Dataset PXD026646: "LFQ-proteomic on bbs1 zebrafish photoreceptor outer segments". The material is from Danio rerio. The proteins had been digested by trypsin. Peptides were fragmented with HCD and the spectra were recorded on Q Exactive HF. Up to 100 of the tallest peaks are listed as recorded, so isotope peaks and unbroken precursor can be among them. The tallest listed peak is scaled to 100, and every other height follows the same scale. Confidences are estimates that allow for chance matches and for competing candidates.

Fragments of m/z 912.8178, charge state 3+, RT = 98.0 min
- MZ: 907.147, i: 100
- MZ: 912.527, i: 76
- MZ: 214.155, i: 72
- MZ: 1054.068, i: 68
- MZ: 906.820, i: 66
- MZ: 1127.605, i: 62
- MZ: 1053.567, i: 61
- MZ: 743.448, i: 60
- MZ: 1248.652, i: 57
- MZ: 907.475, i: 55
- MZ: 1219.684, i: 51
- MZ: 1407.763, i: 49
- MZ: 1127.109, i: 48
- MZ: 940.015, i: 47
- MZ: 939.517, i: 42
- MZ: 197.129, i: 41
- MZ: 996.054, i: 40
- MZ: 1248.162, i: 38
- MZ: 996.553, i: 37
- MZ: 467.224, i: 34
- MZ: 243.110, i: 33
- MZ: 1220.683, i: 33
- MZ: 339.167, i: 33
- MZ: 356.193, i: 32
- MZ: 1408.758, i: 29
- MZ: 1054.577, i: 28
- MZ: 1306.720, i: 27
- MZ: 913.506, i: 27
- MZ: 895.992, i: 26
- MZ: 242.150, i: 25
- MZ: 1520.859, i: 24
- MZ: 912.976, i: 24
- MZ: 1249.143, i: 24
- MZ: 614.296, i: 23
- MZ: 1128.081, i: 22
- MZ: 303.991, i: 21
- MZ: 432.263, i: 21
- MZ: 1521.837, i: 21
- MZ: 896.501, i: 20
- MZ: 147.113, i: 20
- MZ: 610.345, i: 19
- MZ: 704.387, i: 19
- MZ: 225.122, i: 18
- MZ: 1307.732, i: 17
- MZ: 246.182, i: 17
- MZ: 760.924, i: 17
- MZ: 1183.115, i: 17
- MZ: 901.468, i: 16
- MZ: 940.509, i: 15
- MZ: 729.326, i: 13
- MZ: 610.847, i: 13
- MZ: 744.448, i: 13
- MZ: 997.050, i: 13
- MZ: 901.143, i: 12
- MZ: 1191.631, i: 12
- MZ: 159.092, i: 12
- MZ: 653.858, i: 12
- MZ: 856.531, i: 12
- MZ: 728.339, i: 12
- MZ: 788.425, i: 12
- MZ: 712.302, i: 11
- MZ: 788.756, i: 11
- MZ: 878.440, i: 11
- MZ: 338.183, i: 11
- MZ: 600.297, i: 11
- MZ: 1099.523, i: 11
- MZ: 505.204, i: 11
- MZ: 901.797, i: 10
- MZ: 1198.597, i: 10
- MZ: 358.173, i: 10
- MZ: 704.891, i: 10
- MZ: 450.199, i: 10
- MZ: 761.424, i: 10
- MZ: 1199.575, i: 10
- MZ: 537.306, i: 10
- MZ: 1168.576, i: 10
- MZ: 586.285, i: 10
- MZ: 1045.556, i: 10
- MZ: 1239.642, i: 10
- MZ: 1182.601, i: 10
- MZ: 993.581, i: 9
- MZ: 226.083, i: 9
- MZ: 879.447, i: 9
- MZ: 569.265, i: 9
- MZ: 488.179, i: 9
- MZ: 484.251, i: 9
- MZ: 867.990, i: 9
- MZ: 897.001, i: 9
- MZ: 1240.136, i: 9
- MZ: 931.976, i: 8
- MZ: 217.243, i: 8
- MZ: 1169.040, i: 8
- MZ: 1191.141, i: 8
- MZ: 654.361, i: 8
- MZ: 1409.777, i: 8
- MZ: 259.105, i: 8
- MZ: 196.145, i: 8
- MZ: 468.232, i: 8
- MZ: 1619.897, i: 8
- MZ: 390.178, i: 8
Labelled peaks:
y1	147.113
y2	246.182
y3	432.263
y6	743.448
y7	856.531
y8	993.581
y10	1219.684
y10²⁺	610.345
y11	1306.720
y11²⁺	653.858
y12	1407.763
y12²⁺	704.387
y13	1520.859
y13²⁺	760.924
y14	1619.897
y16²⁺	895.992
y17²⁺	939.517
y18²⁺	996.054
y19²⁺	1053.567
y20²⁺	1127.109
y21²⁺	1191.141
y22²⁺	1248.162
b2	242.150
b3	356.193
b4	484.251
y21-NH3²⁺	1182.601
y22-NH3²⁺	1239.642
b2-NH3	225.122
b3-H2O	338.183
b3-NH3	339.167
b4-NH3	467.224
b5-NH3	614.296
b6-H2O	728.339
b6-NH3	729.326
b10-H2O	1099.523
b11-H2O	1198.597
b11-NH3	1199.575
a2	214.155
precursor-H2O³⁺	906.820
NQ internal	243.110
SGN internal	259.105
SGNV internal	358.173
NQF internal	390.178
NQFD internal	505.204
W immonium	159.092
b4-NH3 M+1	468.232
y10²⁺ M+1	610.847
y11²⁺ M+1	654.361
y12²⁺ M+1	704.891
y6 M+1	744.448
y13²⁺ M+1	761.424
y16²⁺ M+1	896.501
y16²⁺ M+2	897.001
precursor-H2O³⁺ M+1	907.147
precursor-H2O³⁺ M+2	907.475
y17²⁺ M+1	940.015
y17²⁺ M+2	940.509
y18²⁺ M+1	996.553
y18²⁺ M+2	997.050
y19²⁺ M+1	1054.068
y19²⁺ M+2	1054.577
y20²⁺ M+1	1127.605
y10 M+1	1220.683
y22-NH3²⁺ M+1	1240.136
y11 M+1	1307.732
y12 M+1	1408.758
Peptide call: QINQFDLSGNVITSPEHLPTLWVK [0.99]
PTMs: none; Chemical formula: C125H194N32O37; Precursor error: +1.2 ppm; Cleavages seen: 18 of 23; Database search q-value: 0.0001; Measured neutral mass: 2735.432 Da; Residues whose order the peaks leave open: Q1-I2, G9-N10, P15-E16, P19-L21